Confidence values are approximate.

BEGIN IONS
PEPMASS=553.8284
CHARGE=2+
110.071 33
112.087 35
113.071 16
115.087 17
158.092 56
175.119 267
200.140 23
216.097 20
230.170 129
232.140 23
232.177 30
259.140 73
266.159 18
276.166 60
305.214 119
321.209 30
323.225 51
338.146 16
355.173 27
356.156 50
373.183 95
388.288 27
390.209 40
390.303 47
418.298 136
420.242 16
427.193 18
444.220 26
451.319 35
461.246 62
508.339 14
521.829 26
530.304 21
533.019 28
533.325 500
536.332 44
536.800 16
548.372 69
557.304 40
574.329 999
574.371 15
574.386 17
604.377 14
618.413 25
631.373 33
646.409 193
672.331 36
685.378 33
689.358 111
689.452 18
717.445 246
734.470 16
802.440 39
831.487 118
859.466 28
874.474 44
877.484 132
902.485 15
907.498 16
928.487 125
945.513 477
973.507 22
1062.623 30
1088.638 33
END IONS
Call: (+304.21)-IDIANTR (prob. 0.99)
Mods: a TMTpro tag on the N-terminus | Intensity explained: 64% | Source protein: Synaptosomal-associated protein 23 (Snap23, O09044) | Organism: Mus musculus | Residues whose order the peaks leave open: none
Peak assignments:
Imm-R-NH3: 112.087
y1-NH3: 158.092
y1: 175.119
internal NT: 216.097
y2-NH3: 259.140
y2: 276.166
intact tag: 305.214
y3-NH3: 373.183
y3: 390.209
a1: 390.303
b1: 418.298
y4-NH3: 444.220
y4: 461.246
b2: 533.325
y5-NH3: 557.304
y5: 574.329
a3: 618.413
b3: 646.409
y6-NH3: 672.331
y6: 689.358
a4: 689.452
b4: 717.445
b5: 831.487

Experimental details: Organism(s): Mus musculus. The sample: strain: C57BL/6J; genotype: wild type; mixed in run: ages 6, 15, 24 and 30 months. The digestion used trypsin. Mass spectrometer used: Orbitrap Fusion Lumos.